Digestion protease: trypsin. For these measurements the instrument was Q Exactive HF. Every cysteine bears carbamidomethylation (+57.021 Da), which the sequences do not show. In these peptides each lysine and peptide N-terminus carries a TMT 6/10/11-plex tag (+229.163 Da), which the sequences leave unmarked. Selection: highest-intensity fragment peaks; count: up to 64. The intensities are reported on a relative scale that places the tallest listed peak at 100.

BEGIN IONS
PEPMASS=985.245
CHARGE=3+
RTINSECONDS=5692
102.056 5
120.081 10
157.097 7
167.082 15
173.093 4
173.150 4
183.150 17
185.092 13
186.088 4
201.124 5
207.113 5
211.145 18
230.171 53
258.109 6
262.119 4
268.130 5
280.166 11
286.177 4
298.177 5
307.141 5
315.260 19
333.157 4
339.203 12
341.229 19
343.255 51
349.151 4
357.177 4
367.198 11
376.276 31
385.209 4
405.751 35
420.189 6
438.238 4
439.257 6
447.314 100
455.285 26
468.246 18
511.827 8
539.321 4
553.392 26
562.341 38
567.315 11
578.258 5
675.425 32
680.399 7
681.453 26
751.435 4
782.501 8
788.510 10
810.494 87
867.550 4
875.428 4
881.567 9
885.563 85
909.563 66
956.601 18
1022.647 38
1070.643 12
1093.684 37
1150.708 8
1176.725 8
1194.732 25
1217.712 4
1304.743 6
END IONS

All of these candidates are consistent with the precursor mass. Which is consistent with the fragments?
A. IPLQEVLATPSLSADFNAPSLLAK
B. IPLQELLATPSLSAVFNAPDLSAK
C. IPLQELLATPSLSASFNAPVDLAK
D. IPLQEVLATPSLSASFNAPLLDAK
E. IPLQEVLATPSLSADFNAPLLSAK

Choice D, IPLQEVLATPSLSASFNAPLLDAK. b and y ions with a match: 11 for A, 6 for B, 7 for C, 18 for D and 11 for E.

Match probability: 0.99
Annotation: imm E 102.06, imm F 120.08, int. PS-CO 157.10, int. PS-H2O 167.08, int. AT 173.09, int. PL-CO 183.15, int. PS 185.09, int. NA 186.09, int. SL 201.12, int. PL 211.15, tag ion 230.17, int. QE 258.11, int. FN 262.12, int. PSL-H2O 280.17, int. LAT 286.18, int. PSL 298.18, a1 315.26, int. FNA 333.16, int. PLQ 339.20, b1 343.26, int. SFN 349.15, int. QEV 357.18, y1 376.28, int. PSLS 385.21, int. ASFN 420.19, int. PLLD 439.26, y2 447.31, int. PLQE 468.25, b3 553.39, y3 562.34, int. PLQEV 567.32, y4 675.43, int. PLQEVL 680.40, b4 681.45, a5 782.50, y5 788.51, b5 810.49, y6-H2O 867.55, a6 881.57, y6 885.56, b6 909.56, y7 956.60, b7 1022.65, y8 1070.64, b8 1093.68, b9-H2O 1176.73, b9 1194.73, y9 1217.71, y10 1304.74